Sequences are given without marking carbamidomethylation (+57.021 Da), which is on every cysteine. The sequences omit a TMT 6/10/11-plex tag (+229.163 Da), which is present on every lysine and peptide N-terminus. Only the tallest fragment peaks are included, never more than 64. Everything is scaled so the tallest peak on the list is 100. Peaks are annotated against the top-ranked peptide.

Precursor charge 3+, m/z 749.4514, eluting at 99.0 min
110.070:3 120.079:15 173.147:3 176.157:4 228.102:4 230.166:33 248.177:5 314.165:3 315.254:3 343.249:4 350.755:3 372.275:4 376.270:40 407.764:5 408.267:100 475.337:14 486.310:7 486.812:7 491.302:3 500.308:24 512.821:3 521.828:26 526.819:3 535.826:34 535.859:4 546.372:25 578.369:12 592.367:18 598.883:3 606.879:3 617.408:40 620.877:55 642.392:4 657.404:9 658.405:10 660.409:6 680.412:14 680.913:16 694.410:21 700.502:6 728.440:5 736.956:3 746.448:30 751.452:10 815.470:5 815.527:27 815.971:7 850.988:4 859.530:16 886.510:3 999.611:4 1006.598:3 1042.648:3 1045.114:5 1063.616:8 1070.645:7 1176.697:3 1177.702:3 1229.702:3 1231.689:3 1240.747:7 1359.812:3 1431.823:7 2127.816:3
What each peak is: 376.270: y1 +K; 475.337: y2 +V; 546.372: y3 +A; 617.408: y4 +A; 746.448: y5 +E; 859.530: y6 +L; 1006.598: y7 +F; 1063.616: y8 +G; 1176.697: y9 +L; 1431.823: y12 +PSA; 343.249: b1 +L; 700.502: b2 +K; 350.755: b2^2; 815.527: b3 +D; 408.267: b3^2; 999.611: b5 +PS; 500.308: b5^2; 1070.645: b6 +A; 535.826: b6^2; 592.367: b7^2 +L; 1240.747: b8 +G; 620.877: b8^2; 694.410: b9^2 +F; 815.470: b11^2 +LE; 850.988: b12^2 +A; 886.510: b13^2 +A; 728.440: y5-18; 491.302: b5-18^2; 526.819: b6-18^2; 315.254: a1; 1042.648: a6; 314.165: internal LEA; 120.079: imm. F; 230.166: whole tag; 815.971: b11^2 M+1; 1177.702: y9 M+1
Call: LKDPSALGFLEAAVK
P(correct): 99%
Calculated mass: 2245.3654 Da
Error: -14.7 ppm
Share of listed intensity explained: 76%
Backbone bonds with an ion: 13 of 14
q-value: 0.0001
Protein: Synaptotagmin-6 (Syt6, Q9R0N8)
Protein's organism: Mus musculus
Residues whose order the peaks leave open: P4-S5

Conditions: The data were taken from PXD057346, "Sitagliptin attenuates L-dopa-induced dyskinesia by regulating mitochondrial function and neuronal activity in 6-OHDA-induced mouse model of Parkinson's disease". The biological source of the sample is Mus musculus. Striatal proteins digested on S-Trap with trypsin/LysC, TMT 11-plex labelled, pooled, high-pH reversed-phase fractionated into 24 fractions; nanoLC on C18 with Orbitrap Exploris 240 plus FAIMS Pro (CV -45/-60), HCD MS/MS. Sample details: run type: fraction series; material: striatum; mixed conditions: vehicle + L-dopa and sitagliptin + L-dopa; fraction: fraction 01. For digestion, trypsin was used. MS/MS on Orbitrap Exploris 240, fragmentation by HCD.